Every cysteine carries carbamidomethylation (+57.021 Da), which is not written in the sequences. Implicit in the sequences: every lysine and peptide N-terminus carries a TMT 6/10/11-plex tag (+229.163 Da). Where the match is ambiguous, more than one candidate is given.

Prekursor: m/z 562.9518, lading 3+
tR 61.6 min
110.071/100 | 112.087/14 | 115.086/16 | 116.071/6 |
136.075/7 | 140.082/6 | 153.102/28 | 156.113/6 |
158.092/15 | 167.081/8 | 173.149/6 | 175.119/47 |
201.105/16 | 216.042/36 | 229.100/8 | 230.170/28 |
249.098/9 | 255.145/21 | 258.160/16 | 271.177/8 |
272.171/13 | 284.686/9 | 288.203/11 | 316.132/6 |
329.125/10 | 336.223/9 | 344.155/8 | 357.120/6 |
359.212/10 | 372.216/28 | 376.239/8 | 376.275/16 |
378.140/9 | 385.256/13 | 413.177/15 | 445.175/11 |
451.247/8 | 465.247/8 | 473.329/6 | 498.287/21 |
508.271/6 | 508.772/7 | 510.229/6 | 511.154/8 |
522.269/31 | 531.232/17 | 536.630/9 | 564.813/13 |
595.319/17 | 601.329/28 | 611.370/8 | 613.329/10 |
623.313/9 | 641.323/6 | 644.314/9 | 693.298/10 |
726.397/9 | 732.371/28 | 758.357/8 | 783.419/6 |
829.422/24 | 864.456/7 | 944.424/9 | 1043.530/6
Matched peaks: y1 175.119, immonium Y(ph) 216.042, b7++ 522.269, b4++ 372.216, cleaved tag 230.170, b2-NH3 498.287, y3 531.232, b2++ 258.160, y1-NH3 158.092, immonium R-NH3 112.087, y2 288.203, b1 359.212, y4 644.314, b4-NH3 726.397, y7 944.424, b6++ 465.247, y5 758.357, y2-NH3 271.177, b3-NH3 611.370, immonium Y 136.075, b5-NH3 783.419, b7 1043.530
Suggested sequence: ERLDGENIY(ph)IR
Match confidence: firm, 99%
Lower-ranked matches: none in contention
Mods: phosphorylation on Y9
Error: -0.3 ppm
Explained intensity: 38%
Backbone bonds with an ion: 8 of 10
Protein match: Protein 4.1 (EPB41, P11171)
Organism: Homo sapiens

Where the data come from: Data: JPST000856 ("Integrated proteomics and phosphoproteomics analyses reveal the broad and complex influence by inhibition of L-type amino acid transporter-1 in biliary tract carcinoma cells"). The sample was sourced from Homo sapiens. Recorded for this sample: strain: HuCCT1; material: biliary tract cancer cells; extract: IMAC phosphopeptide enrichment. The digestion used trypsin. Spectra were acquired on Q Exactive.